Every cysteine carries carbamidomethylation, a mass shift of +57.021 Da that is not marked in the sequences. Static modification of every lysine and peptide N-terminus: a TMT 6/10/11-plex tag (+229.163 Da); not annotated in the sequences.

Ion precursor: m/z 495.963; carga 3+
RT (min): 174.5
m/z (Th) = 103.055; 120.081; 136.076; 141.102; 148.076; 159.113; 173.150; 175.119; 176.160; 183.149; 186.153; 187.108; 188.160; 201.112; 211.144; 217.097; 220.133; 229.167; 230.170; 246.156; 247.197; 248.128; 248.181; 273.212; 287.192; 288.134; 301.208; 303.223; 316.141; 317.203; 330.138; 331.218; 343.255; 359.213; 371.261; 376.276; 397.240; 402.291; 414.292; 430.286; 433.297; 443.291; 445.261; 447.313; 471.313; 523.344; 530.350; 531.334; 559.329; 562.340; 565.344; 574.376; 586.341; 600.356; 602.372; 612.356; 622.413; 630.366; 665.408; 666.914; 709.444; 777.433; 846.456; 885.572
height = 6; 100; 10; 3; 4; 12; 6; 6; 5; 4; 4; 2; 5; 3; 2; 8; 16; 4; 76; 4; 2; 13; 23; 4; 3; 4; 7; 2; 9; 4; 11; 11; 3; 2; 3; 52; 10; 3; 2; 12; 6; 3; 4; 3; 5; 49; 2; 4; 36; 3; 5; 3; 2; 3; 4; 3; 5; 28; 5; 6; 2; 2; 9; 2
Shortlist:
1. TVEAFSVFK (99%)
Mods: only the fixed ones
Molecular formula: C65[13C]8H114N12[15N]2O18
Matched intensity: 63%
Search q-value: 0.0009
Neutral mass: 1484.867 Da
Assigned peaks:
  120.081 imm. F
  159.113 internal SV-CO
  187.108 internal SV
  230.170 tag ion
  303.223 a(1)+
  331.218 b(1)+
  376.276 y(1)+
  402.291 a(2)+
  430.286 b(2)+
  523.344 y(2)+
  531.334 a(3)+
  559.329 b(3)+
  602.372 a(4)+
  612.356 b(4)-H2O+
  622.413 y(3)+
  630.366 b(4)+
  709.444 y(4)+
  777.433 b(5)+
  846.456 b(6)-H2O+

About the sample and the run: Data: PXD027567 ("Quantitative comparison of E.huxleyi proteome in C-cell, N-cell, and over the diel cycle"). Source species: Emiliania huxleyi. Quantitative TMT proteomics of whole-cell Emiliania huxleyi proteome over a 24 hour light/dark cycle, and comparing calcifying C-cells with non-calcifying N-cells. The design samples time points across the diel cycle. Peptides were generated by digestion with trypsin. Fragmentation by HCD; spectra measured on Q Exactive HF.